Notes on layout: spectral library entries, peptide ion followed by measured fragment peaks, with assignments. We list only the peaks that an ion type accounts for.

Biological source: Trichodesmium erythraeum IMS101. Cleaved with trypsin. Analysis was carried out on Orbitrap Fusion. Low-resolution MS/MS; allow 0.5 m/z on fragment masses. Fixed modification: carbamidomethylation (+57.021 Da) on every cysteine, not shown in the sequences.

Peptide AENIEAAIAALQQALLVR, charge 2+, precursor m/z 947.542
175.12:15(y1) 201.00:21(b2) 274.16:7(y2) 315.09:29(b3)
387.23:12(y3) 400.18:15(a4) 428.18:18(b4) 482.22:14(y4-H2O)
500.31:16(y4) 540.17:8(b5-NH3) 553.30:6(y5-H2O) 571.38:17(y5)
611.30:14(b6-NH3) 628.28:10(b6) 682.39:13(y6-NH3 or b7-NH3) 699.40:30(y6)
700.39:7(y6 M+1) 795.36:6(b8-NH3) 810.58:7(y7-NH3) 827.45:28(y7)
828.52:16(y7 M+1) 940.59:30(y8) 941.53:15(y8 M+1) 1011.56:53(y9)
1012.57:36(y9 M+1) 1082.64:100(y10) 1083.61:67(y10 M+1) 1195.73:41(y11)
1266.72:35(y12) 1337.81:32(y13) 1466.76:22(y14) 1467.80:22(y14 M+1)
Estimated confidence: 0.99

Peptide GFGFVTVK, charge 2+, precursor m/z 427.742
129.11:5(y1-H2O) 147.15:13(y1) 177.08:100(a2) 205.12:22(b2)
228.15:3(y2-H2O) 246.21:11(y2) 262.07:3(b3) 347.24:23(y3)
446.28:10(y4) 447.26:4(y4 M+1) 593.31:5(y5) 650.36:27(y6)
Estimated confidence: 0.99

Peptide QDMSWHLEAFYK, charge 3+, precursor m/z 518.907
129.11:41(y1-H2O) 136.16:70(imm(Y)) 147.12:54(y1) 159.11:31(imm(W))
226.09:19(b2-H2O) 227.06:22(b2-NH3) 310.16:66(y2) 358.08:14(b3-NH3)
384.11:32(b6-H2O 2+) 454.23:81(y7 2+) 457.28:28(y3) 505.20:47(b8-H2O 2+)
513.23:26(p-H2O 3+) 528.25:47(y4) 529.30:14(y4 M+1) 540.74:48(b9-H2O 2+)
590.79:30(y9 2+) 614.35:26(b10-H2O 2+) 639.30:15(y5-H2O) 657.30:63(y5)
658.33:19(y5 M+1) 770.41:100(y6) 771.40:39(y6 M+1) 907.43:55(y7)
908.41:28(y7 M+1)
Estimated confidence: 0.99

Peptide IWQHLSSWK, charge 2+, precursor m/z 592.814
129.05:47(y1-H2O) 147.15:36(y1) 159.12:73(imm(W)) 272.11:70(a2)
300.12:35(b2) 333.27:21(y2) 507.24:63(y4) 536.24:20(y8 2+)
565.26:25(b4) 620.31:55(y5) 739.39:24(y6-H2O) 757.37:100(y6)
867.46:28(y7-H2O) 885.49:48(y7) 1020.53:25(b8-H2O) 1071.51:28(y8)
Estimated confidence: 0.99

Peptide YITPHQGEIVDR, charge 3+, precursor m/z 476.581
136.10:92(imm(Y)) 175.12:53(y1) 249.18:72(a2) 371.11:30(b6 2+)
389.30:22(y3) 502.31:32(y4) 520.34:33(b9 2+) 525.80:43(y9 2+)
688.40:100(y6) 689.38:23(y6 M+1) 816.43:97(y7)
Estimated confidence: 0.98